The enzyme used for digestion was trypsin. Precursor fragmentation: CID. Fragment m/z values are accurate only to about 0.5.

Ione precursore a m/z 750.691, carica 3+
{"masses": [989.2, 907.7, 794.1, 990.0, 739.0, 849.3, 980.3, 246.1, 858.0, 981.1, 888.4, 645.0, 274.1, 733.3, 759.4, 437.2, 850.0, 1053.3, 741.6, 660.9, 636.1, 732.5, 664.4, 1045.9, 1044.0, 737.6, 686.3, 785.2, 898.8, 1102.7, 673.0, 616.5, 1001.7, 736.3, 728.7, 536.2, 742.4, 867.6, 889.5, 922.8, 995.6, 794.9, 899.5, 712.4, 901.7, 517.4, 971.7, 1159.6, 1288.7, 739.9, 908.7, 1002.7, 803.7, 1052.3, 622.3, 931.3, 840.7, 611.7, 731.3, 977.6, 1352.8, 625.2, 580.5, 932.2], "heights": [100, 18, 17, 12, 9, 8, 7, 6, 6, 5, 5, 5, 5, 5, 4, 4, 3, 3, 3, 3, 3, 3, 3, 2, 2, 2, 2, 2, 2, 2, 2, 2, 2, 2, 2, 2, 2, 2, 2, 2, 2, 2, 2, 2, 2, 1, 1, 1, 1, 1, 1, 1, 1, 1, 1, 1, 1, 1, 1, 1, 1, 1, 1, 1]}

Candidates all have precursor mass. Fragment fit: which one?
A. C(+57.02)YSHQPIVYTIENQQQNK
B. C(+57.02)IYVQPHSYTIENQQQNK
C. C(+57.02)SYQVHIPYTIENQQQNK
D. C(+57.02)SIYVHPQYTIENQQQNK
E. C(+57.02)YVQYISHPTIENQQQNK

Candidate B. Matched b and y ions per candidate: 14 for A, 23 for B, 13 for C, 13 for D and 15 for E.

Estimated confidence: near certain, 99%
Peak identities:
a2	246.1
b2	274.1
b3	437.2
b10-H2O++	616.5
b5	664.4
b11-H2O++	673.0
y6	759.4
y13++	794.1
y14++	858.0
y7	888.4
y7 isotope	889.5
y15++	907.7
y16++	989.2
y17++	1045.9
y9	1102.7